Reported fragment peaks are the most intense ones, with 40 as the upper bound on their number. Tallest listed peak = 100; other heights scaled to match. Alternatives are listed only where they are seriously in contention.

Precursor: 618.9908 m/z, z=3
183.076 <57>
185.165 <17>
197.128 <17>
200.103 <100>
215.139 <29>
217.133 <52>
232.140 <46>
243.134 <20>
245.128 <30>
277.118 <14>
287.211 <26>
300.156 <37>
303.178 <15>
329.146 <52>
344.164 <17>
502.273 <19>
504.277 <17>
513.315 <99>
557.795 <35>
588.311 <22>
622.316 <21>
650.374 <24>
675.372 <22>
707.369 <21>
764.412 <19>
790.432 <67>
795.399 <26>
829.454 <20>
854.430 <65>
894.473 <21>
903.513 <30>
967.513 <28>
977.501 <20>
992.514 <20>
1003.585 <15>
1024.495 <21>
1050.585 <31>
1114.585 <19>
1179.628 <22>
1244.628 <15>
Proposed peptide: AQELGIEFIGM(+15.99)HPIAGR
Conf.: 99%
Chemical formula: C82H131N23O24S; Precursor error: +2.6 ppm; Backbone bonds with an ion: 11 of 16; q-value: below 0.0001; Protein's organism: Chlorobaculum tepidum; Order taken from the database: A1-Q2, G5-I6, G10-M11, P13-I14, G16-R17
Annotated peaks:
183.076 <57> b2-NH3
185.165 <17> unassigned
197.128 <17> unassigned
200.103 <100> b2
215.139 <29> int. EL-CO
217.133 <52> unassigned
232.140 <46> y2
243.134 <20> int. EL
245.128 <30> unassigned
277.118 <14> int. EF
287.211 <26> unassigned
300.156 <37> int. ELG
303.178 <15> y3
329.146 <52> b3
344.164 <17> unassigned
502.273 <19> unassigned
504.277 <17> unassigned
513.315 <99> y5
557.795 <35> y10++
588.311 <22> unassigned
622.316 <21> y11++
650.374 <24> y6
675.372 <22> y13-CH4SO++
707.369 <21> y13++
764.412 <19> unassigned
790.432 <67> y8-CH4SO
795.399 <26> unassigned
829.454 <20> unassigned
854.430 <65> y8
894.473 <21> unassigned
903.513 <30> y9-CH4SO
967.513 <28> y9
977.501 <20> unassigned
992.514 <20> unassigned
1003.585 <15> unassigned
1024.495 <21> unassigned
1050.585 <31> y10-CH4SO
1114.585 <19> y10
1179.628 <22> y11-CH4SO
1244.628 <15> unassigned

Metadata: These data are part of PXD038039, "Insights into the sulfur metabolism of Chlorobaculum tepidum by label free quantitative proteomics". The biological material was derived from Chlorobaculum tepidum TLS. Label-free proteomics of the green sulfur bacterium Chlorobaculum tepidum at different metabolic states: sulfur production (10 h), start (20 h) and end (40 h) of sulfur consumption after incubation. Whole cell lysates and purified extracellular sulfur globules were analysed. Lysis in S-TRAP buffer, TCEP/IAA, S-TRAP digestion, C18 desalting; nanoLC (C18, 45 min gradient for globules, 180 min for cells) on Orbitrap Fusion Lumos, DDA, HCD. Sample details: material: whole cell lysate; time: 40 hours post incubation. The sample was digested using trypsin. Fragmentation method: HCD.